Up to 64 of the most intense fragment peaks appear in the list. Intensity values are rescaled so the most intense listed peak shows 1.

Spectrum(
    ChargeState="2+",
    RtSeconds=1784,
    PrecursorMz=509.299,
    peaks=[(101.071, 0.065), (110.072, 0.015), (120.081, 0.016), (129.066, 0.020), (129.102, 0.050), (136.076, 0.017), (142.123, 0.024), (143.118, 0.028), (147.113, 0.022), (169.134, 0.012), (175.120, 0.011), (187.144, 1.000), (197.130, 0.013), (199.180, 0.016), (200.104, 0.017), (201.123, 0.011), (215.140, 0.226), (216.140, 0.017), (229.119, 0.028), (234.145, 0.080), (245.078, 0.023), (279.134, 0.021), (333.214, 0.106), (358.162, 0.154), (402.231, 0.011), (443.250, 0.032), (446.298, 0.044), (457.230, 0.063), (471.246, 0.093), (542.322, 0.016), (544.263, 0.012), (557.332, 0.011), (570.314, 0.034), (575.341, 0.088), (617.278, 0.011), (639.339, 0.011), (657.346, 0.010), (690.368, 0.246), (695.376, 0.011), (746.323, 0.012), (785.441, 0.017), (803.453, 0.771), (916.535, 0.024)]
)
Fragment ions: 129.102 = y1-H2O, 147.113 = y1, 187.144 = a2, 197.130 = b2-H2O, 201.123 = internal-ID-CO, 215.140 = b2, 229.119 = internal-ID, 234.145 = y2, 245.078 = internal-DE, 333.214 = y3, 358.162 = internal-IDE, 402.231 = y7^2, 443.250 = b4, 446.298 = y4, 457.230 = internal-DEIV, 471.246 = internal-IIDE, 557.332 = y5-H2O, 575.341 = y5, 690.368 = y6, 785.441 = y7-H2O, 803.453 = y7, 916.535 = y8
Sequences that fit:
#1 TIIDEIVSK 99%
Theoretical neutral mass: 1016.5754 Da
Intensity explained: 89%
Bonds covered: 8 of 8
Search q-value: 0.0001
Protein match: AMP phosphorylase (MMP0327, Q6M0E4)
Organism: Methanococcus maripaludis
Order not shown by the fragments: none

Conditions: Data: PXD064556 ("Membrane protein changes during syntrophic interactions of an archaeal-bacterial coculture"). Organisms in this study: Nitratidesulfovibrio vulgaris str. Hildenborough and Methanococcus maripaludis S2. Conditions of this sample: treatment: monoculture; material: whole cells; medium: CCMA medium, anaerobic, 37 °C; time: stationary phase. Proteins were digested with trypsin. Acquired on Orbitrap Exploris 480 with HCD.